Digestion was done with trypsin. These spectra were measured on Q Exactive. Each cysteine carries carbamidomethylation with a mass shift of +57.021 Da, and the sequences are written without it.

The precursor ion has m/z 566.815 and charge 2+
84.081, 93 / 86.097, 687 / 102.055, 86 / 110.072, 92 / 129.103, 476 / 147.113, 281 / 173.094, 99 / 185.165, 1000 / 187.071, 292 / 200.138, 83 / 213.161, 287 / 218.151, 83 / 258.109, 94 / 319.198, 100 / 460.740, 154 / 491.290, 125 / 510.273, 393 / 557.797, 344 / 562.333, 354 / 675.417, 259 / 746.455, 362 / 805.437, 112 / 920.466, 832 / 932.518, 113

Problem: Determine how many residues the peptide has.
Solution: 11 residues in total.

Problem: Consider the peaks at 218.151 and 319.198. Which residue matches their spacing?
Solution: The gap comes to 101.047. The residue that fits is threonine (T), residue mass 101.048.

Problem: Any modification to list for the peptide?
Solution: None.

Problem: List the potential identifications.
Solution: LVDSGKVDTAK - 0.99

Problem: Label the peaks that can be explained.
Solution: K-NH3 immonium (84.081), L/I immonium (86.097), y1-H2O (129.103), y1 (147.113), internal TA (173.094), a2 (185.165), y2-H2O (200.138), b2 (213.161), y2 (218.151), y3 (319.198), y9 2+ (460.740), y10 2+ (510.273), y8 (805.437), y9 (920.466)
Probably co-isolated: EAGEALATSKR (2+), giving b3 (258.109), y5 (562.333), y6 (675.417), y7 (746.455), y9 (932.518)